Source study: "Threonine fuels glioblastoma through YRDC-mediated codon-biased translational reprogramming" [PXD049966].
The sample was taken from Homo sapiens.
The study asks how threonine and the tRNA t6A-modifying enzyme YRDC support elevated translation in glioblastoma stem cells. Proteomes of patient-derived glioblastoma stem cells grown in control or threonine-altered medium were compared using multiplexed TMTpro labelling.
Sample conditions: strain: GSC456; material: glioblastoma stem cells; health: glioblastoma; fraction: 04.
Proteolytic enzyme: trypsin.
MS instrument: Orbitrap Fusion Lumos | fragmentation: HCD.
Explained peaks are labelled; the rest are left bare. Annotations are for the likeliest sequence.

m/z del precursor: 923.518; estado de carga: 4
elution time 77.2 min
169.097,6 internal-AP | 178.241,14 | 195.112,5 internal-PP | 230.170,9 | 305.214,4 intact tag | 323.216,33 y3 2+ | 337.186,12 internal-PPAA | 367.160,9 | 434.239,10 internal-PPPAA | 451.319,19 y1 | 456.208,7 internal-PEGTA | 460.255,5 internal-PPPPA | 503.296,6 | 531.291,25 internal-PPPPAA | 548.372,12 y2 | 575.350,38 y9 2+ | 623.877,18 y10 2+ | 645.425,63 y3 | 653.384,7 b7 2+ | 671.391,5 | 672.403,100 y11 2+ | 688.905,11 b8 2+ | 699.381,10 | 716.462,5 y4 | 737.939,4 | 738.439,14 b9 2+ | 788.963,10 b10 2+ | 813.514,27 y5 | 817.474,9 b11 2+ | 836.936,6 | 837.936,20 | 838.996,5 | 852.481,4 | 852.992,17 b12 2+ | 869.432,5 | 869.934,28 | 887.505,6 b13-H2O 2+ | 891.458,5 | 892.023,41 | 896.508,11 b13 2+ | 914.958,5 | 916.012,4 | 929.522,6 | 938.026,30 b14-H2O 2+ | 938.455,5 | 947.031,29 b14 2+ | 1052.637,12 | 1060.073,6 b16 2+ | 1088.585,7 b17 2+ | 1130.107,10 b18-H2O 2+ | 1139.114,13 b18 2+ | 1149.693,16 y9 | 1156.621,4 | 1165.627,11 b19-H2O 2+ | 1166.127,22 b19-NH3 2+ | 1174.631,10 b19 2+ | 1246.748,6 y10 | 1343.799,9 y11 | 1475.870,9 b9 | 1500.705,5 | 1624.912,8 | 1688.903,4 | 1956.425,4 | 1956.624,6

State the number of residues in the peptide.
Its length is 30 residues.

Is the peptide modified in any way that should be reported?
Yes. Mods: a TMTpro tag on the N-terminus, a TMTpro tag on K4 and a TMTpro tag on K30.

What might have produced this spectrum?
[TMTpro]-EEGK[TMTpro]GPVAVTGASTPEGTAPPPPAAPAPPK[TMTpro]
Chance of being right: 99%
Next best: none in contention

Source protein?
Nonsense-mediated mRNA decay factor SMG9 (SMG9, Q9H0W8), residues 105 to 134.

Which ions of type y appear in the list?
y1, y2, y3, y4, y5, y9, y10 and y11.

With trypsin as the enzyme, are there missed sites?
Cleavage did not occur after K4; the total is 1.